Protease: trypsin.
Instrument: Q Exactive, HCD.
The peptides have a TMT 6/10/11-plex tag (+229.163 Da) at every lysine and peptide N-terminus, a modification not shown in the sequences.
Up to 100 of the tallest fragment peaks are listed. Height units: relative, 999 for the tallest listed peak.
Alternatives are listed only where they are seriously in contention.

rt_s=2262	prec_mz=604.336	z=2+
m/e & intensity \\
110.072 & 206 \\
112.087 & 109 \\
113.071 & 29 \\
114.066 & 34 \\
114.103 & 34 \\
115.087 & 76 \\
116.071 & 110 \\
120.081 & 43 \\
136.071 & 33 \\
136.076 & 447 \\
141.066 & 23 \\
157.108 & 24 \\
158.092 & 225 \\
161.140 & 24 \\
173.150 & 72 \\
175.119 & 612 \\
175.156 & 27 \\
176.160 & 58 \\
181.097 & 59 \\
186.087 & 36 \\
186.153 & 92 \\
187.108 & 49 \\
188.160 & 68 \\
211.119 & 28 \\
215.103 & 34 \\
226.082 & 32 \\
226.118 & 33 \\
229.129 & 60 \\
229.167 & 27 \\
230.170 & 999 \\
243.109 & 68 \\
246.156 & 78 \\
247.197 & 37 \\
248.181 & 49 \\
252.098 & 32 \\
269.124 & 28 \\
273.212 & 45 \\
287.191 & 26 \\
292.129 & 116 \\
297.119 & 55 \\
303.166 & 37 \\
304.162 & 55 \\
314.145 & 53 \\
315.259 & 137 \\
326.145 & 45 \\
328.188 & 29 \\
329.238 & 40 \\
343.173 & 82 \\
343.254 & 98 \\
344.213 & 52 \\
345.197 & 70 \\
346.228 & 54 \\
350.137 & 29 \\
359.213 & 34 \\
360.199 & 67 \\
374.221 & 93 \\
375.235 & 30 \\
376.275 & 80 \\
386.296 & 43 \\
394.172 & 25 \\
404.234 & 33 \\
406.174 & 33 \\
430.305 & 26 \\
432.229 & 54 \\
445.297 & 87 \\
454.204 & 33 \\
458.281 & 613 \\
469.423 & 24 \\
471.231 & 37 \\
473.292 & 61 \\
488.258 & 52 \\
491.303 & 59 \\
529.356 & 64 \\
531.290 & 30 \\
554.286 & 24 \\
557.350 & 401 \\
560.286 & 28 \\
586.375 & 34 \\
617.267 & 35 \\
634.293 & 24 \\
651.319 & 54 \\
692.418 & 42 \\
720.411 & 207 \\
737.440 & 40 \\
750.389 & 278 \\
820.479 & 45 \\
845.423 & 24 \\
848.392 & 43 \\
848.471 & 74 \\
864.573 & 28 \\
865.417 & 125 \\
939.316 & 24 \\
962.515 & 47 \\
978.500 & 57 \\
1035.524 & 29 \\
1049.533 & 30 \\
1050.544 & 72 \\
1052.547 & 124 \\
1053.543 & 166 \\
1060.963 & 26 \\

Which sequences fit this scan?
IDVYQNAR (prob. 99%)

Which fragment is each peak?
175.119 y1, 246.156 y2, 360.199 y3, 488.258 y4, 651.319 y5, 750.389 y6, 865.417 y7, 343.254 b1, 458.281 b2, 557.350 b3, 720.411 b4, 848.471 b5, 962.515 b6, 157.108 y1-H2O, 158.092 y1-NH3, 229.129 y2-NH3, 343.173 y3-NH3, 471.231 y4-NH3, 634.293 y5-NH3, 848.392 y7-NH3, 315.259 a1, 529.356 a3, 692.418 a4, 820.479 a5, 186.087 int. NA, 187.108 int. DV-CO, 215.103 int. DV, 243.109 int. QN, 292.129 int. YQ, 314.145 int. QNA, 406.174 int. YQN, 112.087 immonium R-NH3, 136.076 immonium Y, 230.170 tag ion

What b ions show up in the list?
b1, b2, b3, b4, b5 and b6.

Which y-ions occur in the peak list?
y1, y2, y3, y4, y5, y6 and y7.